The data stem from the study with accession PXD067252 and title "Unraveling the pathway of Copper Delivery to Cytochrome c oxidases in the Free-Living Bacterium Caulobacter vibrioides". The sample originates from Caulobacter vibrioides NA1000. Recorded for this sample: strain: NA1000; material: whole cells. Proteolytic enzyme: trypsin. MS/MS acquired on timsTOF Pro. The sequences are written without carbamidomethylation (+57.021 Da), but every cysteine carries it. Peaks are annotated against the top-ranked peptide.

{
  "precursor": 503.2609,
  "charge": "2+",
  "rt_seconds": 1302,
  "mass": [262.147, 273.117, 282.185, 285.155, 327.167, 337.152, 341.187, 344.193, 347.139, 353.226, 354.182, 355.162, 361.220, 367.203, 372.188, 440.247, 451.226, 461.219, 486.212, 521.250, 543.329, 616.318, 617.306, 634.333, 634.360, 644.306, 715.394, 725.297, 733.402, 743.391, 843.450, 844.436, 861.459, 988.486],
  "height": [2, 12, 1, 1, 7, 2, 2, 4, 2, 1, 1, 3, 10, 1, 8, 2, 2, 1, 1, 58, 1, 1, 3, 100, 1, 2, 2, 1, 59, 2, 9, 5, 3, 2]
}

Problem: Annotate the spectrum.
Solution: 262.147 y2; 361.220 y3; 521.250 y4; 634.333 y5; 733.402 y6; 367.203 y6²⁺; 861.459 y7; 273.117 b3; 372.188 b4; 344.193 y3-NH3; 616.318 y5-H2O; 617.306 y5-NH3; 715.394 y6-H2O; 843.450 y7-H2O; 844.436 y7-NH3; 451.226 y8-NH3²⁺; 355.162 b4-NH3; 285.155 internal-GQV; 347.139 internal-CVS

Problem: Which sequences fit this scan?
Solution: SGQVICVSR [confident, 99%]